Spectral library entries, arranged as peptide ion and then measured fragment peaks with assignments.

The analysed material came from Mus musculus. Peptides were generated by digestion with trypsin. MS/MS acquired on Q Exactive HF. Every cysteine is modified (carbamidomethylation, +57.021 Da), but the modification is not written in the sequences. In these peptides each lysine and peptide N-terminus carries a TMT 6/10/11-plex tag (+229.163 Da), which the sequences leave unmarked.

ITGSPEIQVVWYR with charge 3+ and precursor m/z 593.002
(588.357 100) b4
(814.453 92) b6
(623.331 44) y4
(230.171 41) cleaved tag
(175.119 38) y1
(722.400 37) y5
(786.458 35) a6
(560.362 35) a4
(570.346 33) b4-18
(501.324 33) b3
(159.092 32) W immonium
(343.255 30) b1
(524.263 29) y3
(850.458 26) y6
(227.103 26) internal PE
(321.156 22) y2-17
(315.260 16) a1
(444.303 16) b2
(338.182 16) y2
(507.236 14) y3-17
(101.072 13) Q immonium
(199.108 12) internal PE-28
(602.373 12)
(927.537 12) b7
(286.156 11) internal VW
(242.150 11) internal IQ
(833.433 11) y6-17
(376.276 10)
(490.208 10)
(158.093 10) y1-17
(206.093 9)
(963.542 9) y7
(200.140 9) internal QV-28
(136.076 9) Y immonium
(182.129 8)
(504.335 8)
(320.205 7)
(183.113 7)
(228.135 7) internal QV
(831.489 7)
(830.484 6)
(619.362 6)
(327.203 6) internal QVV
(258.161 6) internal VW-28
(531.336 6)
(899.541 6) a7
(832.440 5)
(914.523 4)
(350.150 4) internal WY
(210.124 4)
(120.081 4)
(305.129 4)
(112.087 4) R-17 immonium
(294.181 4)
(558.346 4)
(116.071 4)
(418.251 4)
(171.149 4) internal VV-28
(132.081 4)
(473.329 4) a3
(187.087 3)
(400.276 3)
(606.306 3) y4-17
(462.213 3)
(385.224 3) internal VVW
(623.406 3)
(732.448 3)
(309.193 3)
(932.534 3)
(715.455 3)
(931.526 3)
(913.519 3)
(115.087 3)
(341.218 2) internal IQV
(340.187 2) internal PEI
(285.676 2)
(487.308 2)
(483.313 2) b3-18
(1055.591 2) b8
(157.108 2) y1-18
(170.060 2)
(496.255 2)
(375.146 2)
(271.679 2)
(416.728 2)
(199.144 2) internal VV
(543.332 2)
(176.160 1)
(353.183 1)
(1092.587 1) y8
(278.150 1)
(685.410 1) b5
(489.226 1)
(503.339 1)
(155.118 1)
(587.352 1)
(457.297 1)
(813.452 1)
(667.395 1) b5-18
(197.129 1)
Assignment confidence: 99%

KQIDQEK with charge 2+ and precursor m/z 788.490
(230.170 100) cleaved tag
(1421.852 59)
(943.600 58) b4
(1420.852 40)
(633.378 37) y3
(376.276 32) y1
(587.429 31) b1
(715.489 25) b2
(1419.848 20)
(559.434 12) a1
(1418.844 12)
(1417.847 12)
(748.405 12) y4
(173.150 12)
(1403.831 11)
(989.548 10) y6
(1218.713 10)
(505.319 10) y2
(616.351 9) y3-17
(155.126 9)
(828.573 9) b3
(1200.701 9) b6
(800.578 8) a3
(186.153 8)
(1071.661 8) b5
(687.493 7) a2
(861.490 7) y5
(472.303 7) b4(2+)
(1346.808 7)
(156.123 7)
(711.431 6)
(175.119 6)
(1172.709 6) a6
(1046.584 5)
(188.160 5)
(779.981 5) prec-17(2+)
(1267.739 5)
(972.527 5) y6-17
(942.595 4)
(615.366 4) y3-18
(433.310 4)
(1402.832 4)
(561.370 4)
(229.167 4)
(175.157 4)
(247.197 4)
(604.457 3)
(1401.828 3)
(157.133 3)
(680.916 3)
(710.932 3)
(432.312 3)
(560.370 3)
(1192.690 3)
(313.245 3)
(159.133 3)
(845.601 3)
(971.535 3) y6-18
(1265.740 3)
(1043.675 3)
(1045.578 3)
(1249.715 3)
(917.539 2)
(1191.689 2)
(779.483 2) prec-18(2+)
(674.455 2)
(586.429 2)
(871.617 2)
(710.428 2)
(248.181 2)
(687.342 2)
(702.417 2)
(171.077 2)
(673.457 2)
(1217.721 2)
(1063.598 2)
(960.624 2)
(226.119 2)
(709.928 2)
(359.250 2) y1-17
(1248.715 2)
(1400.817 2)
(731.380 2) y4-17
(600.855 2) b6(2+)
(609.863 2)
(785.475 2)
(632.378 2)
(790.483 2)
(771.461 2)
(415.287 2)
(846.586 2)
(110.072 1)
(1390.821 1)
(330.271 1)
(714.433 1)
(646.458 1)
(214.906 1)
Assignment confidence: 99%